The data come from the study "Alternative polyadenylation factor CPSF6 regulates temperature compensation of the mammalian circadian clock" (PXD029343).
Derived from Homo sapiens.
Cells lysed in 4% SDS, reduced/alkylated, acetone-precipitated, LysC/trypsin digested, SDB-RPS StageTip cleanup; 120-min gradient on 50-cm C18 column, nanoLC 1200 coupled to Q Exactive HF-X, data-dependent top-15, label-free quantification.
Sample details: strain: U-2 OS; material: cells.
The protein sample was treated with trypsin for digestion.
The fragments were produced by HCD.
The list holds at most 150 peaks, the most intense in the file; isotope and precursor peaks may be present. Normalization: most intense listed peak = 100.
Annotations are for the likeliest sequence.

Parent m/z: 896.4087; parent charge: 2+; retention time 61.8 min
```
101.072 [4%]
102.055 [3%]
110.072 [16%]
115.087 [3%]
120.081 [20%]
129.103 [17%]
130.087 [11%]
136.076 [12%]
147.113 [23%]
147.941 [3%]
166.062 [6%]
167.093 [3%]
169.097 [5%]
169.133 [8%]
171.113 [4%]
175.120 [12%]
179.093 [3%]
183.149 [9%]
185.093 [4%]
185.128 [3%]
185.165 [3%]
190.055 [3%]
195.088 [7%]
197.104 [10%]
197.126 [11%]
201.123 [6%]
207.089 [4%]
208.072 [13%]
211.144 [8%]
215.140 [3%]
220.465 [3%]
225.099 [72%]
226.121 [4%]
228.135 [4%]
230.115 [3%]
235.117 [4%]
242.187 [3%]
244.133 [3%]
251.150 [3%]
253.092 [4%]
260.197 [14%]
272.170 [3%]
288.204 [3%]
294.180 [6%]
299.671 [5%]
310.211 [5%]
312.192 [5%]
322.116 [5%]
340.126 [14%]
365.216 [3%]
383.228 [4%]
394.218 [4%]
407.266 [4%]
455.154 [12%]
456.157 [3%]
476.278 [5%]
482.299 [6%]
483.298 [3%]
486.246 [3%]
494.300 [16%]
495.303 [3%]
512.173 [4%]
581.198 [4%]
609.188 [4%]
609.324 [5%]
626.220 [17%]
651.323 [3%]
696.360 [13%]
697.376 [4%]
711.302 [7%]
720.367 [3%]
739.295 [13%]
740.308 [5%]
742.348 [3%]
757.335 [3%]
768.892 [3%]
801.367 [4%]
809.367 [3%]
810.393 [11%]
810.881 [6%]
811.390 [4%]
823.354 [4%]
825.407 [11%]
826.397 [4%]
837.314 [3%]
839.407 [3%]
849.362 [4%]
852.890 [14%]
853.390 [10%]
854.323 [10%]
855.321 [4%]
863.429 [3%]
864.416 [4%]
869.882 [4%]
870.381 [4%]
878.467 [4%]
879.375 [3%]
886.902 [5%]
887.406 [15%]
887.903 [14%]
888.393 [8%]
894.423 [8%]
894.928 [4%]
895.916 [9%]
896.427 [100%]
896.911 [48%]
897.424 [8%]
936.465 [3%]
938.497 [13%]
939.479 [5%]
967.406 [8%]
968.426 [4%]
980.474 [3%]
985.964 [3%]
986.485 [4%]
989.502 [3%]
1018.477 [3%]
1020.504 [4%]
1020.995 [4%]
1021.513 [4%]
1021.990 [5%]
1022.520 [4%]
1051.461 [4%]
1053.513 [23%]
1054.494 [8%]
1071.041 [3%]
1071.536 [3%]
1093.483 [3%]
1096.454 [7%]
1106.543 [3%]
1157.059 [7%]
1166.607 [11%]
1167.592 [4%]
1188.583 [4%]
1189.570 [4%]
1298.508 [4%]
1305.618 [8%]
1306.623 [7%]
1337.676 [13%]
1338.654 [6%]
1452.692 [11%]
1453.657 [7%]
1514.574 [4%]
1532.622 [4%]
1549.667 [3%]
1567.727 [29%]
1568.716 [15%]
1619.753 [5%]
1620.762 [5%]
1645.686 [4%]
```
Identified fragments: y1 147.113, y2 260.197, y3 407.266, y4 494.300, y5 609.324, y6 696.360, y7 825.407, y8 938.497, y9 1053.513, y10 1166.607, y12 1337.676, y13 1452.692, y14 1567.727, y15++ 852.890, b2 225.099, b3 340.126, b4 455.154, b5 512.173, b6 626.220, b7 739.295, b8 854.323, b9 967.406, b10 1096.454, b12 1298.508, b14 1532.622, b15 1645.686, b15++ 823.354, y1-H2O 129.103, y1-NH3 130.087, y2-H2O 242.187, b2-H2O 207.089, b3-H2O 322.116, b6-NH3 609.188, b8-NH3 837.314, a2 197.104, precursor-H2O++ 887.406, NI internal 228.135, HD internal 253.092, imm(E) 102.055, imm(H) 110.072, imm(F) 120.081, b4 isotope 456.157, y4 isotope 495.303, y15++ isotope 853.390, b8 isotope 855.321, precursor-H2O++ isotope 887.903
Suggested sequence: SHDDGNIDLESDSFLK, probability 99%
Mods: none; Chemical formula: C75H114N20O31; Theoretical neutral mass: 1790.7959 Da; Explained intensity: 45%; Bonds covered: 15 of 15; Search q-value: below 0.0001; From protein: Protein SON (SON, P18583); Protein positions: 142-157; Measured neutral mass: 1790.803 Da; Order not fixed by the main ion series: none